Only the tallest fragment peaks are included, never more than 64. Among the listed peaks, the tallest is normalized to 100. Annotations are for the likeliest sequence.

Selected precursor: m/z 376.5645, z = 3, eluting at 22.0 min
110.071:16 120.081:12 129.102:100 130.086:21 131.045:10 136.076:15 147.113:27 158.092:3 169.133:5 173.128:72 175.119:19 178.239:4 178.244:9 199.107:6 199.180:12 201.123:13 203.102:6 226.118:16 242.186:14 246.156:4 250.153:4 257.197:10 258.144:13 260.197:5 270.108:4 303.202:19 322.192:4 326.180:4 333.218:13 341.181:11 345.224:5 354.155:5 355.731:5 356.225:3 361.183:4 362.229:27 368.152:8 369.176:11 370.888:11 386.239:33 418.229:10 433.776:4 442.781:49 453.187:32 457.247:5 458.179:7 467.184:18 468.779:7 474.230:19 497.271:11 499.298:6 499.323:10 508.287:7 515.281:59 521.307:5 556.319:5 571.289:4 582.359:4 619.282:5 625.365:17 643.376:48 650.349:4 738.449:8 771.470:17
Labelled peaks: 147.113 is y1 +K, 303.202 is y3 +GV, 418.229 is y4 +D, 515.281 is y5 +P, 258.144 is y5^2, 643.376 is y6 +K, 322.192 is y6^2, 771.470 is y7 +K, 386.239 is y7^2, 442.781 is y8^2 +L, 499.323 is y9^2 +L, 333.218 is y9^3, 131.045 is b1 +[+43.0058]-S, 355.731 is b6^2, 129.102 is y1-H2O, 130.086 is y1-NH3, 497.271 is y5-H2O, 625.365 is y6-H2O, 433.776 is y8-H2O^2, 226.118 is b2-H2O, 370.888 is p-NH3^3, 242.186 is LK internal, 257.197 is KK internal, 270.108 is PDG internal, 341.181 is KPD internal, 369.176 is PDGV internal
Likeliest peptide: [+43.0058]-SLLKKPDGVK
Chance of being right: 90%
Mods: carbamylation on the N-terminus
Elemental formula: C50H90N14O15
Precursor mass error: +0.6 ppm
Matched intensity: 58%
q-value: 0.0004
Protein: Calcium/calmodulin-dependent protein kinase type II subunit delta (CAMK2D, Q13557)
Measured neutral mass: 1126.672 Da
Residues whose order the peaks leave open: G8-V9

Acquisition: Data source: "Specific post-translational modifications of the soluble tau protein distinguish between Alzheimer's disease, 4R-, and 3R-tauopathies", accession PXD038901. Species: Homo sapiens. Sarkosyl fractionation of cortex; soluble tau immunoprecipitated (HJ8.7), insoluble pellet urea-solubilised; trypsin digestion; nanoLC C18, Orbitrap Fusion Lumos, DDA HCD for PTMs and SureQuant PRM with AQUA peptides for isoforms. Sample conditions: material: post mortem brain cortex. Digest: trypsin. The instrument in this experiment was Orbitrap Fusion Lumos; ions were fragmented by HCD.